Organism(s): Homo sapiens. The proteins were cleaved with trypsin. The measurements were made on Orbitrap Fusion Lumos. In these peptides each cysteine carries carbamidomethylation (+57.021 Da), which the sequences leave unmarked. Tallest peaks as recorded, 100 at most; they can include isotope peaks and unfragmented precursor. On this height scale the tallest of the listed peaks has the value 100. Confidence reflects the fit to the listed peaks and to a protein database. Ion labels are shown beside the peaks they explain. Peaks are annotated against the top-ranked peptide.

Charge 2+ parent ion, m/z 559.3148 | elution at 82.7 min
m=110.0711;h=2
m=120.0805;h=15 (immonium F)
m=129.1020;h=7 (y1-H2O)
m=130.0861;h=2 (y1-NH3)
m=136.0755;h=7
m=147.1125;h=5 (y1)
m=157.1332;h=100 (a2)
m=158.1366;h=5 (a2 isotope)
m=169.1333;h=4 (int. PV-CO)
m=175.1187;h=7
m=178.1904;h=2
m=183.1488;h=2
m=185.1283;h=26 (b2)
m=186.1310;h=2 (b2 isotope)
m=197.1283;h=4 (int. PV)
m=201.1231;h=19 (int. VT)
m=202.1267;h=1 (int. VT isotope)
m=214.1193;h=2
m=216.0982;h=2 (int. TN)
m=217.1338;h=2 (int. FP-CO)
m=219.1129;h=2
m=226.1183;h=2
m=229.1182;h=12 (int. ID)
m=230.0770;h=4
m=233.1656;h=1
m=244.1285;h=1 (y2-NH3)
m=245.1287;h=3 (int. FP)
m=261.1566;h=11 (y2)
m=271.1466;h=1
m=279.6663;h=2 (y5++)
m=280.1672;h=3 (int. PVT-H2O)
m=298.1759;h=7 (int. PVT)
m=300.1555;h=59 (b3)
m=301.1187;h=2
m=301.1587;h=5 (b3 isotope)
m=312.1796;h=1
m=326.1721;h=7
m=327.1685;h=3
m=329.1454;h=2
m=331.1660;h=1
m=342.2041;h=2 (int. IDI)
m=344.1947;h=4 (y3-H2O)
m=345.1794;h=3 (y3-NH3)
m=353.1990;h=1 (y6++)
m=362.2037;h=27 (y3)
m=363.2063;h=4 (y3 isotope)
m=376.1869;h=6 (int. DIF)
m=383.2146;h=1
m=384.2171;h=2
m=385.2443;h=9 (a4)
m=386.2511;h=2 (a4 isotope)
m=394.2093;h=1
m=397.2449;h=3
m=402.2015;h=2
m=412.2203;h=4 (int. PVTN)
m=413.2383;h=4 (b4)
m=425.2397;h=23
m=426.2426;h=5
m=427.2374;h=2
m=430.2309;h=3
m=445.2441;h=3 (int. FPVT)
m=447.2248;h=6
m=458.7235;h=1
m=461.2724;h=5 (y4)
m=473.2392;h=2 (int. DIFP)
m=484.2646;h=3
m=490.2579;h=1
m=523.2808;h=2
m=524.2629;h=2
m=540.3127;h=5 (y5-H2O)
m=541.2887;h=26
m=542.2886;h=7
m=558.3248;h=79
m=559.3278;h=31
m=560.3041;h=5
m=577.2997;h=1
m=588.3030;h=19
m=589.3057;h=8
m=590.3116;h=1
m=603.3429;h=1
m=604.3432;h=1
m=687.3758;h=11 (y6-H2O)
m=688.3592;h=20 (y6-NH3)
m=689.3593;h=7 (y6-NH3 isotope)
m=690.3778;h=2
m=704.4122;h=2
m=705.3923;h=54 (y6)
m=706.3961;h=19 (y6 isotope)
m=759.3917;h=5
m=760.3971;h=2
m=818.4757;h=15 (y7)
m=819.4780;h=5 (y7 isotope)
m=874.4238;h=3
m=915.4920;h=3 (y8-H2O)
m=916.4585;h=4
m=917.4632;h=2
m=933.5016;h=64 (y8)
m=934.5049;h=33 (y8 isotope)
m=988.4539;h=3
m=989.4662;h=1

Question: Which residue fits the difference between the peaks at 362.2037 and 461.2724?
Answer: Delta = 99.0687; match: valine (V) (residue mass 99.0684).

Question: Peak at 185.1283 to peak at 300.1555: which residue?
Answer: The observed gap, 115.0272, agrees with the residue mass of aspartate (D), 115.0269.

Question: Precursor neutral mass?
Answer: 1116.615 Da = 2 × (m/z − 1.00728).

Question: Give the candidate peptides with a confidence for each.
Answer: AIDIFPVTNK (99%)

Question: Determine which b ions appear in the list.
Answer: b2, b3 and b4.